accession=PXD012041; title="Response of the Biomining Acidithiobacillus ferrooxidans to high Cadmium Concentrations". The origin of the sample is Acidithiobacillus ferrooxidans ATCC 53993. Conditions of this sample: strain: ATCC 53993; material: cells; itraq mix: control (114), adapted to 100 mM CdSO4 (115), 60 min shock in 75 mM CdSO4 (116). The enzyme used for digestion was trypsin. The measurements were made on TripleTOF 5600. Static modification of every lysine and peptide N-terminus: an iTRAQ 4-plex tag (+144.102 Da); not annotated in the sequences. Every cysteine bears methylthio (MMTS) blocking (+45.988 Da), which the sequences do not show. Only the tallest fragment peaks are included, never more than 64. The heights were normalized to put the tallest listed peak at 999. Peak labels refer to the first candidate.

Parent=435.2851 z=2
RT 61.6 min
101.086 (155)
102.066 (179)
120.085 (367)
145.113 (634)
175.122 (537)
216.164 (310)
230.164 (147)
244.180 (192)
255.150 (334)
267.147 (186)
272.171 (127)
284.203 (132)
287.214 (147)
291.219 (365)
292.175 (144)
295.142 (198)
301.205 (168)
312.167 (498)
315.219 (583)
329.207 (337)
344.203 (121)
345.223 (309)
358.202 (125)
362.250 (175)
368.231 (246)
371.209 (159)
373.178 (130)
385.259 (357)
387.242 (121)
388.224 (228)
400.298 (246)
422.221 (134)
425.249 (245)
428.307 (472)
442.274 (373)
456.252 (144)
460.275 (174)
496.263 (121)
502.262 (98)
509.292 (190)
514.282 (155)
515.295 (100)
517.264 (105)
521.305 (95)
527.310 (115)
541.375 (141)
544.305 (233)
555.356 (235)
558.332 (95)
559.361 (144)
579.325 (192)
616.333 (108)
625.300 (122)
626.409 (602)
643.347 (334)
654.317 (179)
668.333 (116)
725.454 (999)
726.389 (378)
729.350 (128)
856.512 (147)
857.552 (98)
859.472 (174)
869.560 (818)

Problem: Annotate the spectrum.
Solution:
175.12	y1+
272.17	y2+
442.27	y4+
555.36	y5+
626.41	y6+
244.18	b1+
315.22	b2+
428.31	b3+
541.38	b4+
255.15	y2-NH3+
312.17	y3-NH3+
425.25	y4-NH3+
400.30	a3+

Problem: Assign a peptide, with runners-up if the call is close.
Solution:
1) VALLGPR	0.99

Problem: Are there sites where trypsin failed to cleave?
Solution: None were missed.

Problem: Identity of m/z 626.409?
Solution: The peak at m/z 626.409 is the ion y6+, which here means the last 6 residues (ALLGPR), charge 1+.

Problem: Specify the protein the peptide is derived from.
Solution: Hopanoid biosynthesis associated radical SAM protein HpnH (A4H96_13365, A0A179B860), residues 332 to 338; it is shared, with other genes numbering 1.

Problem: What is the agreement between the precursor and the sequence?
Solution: m/z calculated: 435.2881. Resulting error: -6.9 ppm.